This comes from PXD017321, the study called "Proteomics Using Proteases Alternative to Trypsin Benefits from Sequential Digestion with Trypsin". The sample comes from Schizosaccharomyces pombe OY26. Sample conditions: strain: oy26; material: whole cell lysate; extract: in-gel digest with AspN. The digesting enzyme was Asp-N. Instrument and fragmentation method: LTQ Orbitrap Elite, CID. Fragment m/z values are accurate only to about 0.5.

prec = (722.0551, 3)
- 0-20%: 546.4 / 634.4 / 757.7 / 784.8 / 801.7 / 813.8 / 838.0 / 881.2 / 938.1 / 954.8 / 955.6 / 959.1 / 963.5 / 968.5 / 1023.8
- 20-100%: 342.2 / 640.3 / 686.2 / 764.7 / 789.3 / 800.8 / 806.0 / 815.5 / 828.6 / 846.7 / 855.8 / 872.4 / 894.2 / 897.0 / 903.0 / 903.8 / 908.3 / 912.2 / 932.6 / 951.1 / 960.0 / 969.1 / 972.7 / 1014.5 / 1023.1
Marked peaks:
855.8,y15^2
912.2,y16^2
968.5,y17^2
342.2,b3
757.7,b13^2
908.3,b16^2
972.7,b17^2
1023.1,b18^2
546.4,y5-18
963.5,b17-18^2
846.7,b7 or y15-18^2
Leading candidate: DLLLDFEQALRKASTLETT
Assignment confidence: confident
Next best: n/a
PTMs: none
Formula: C95H158N24O33
Monoisotopic mass: 2163.1423 Da
Precursor mass error: +0.5 ppm
Intensity explained: 35%
Bonds covered: 7 of 18
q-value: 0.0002
Order taken from the database: D1-L2, D5-A13, S14-L16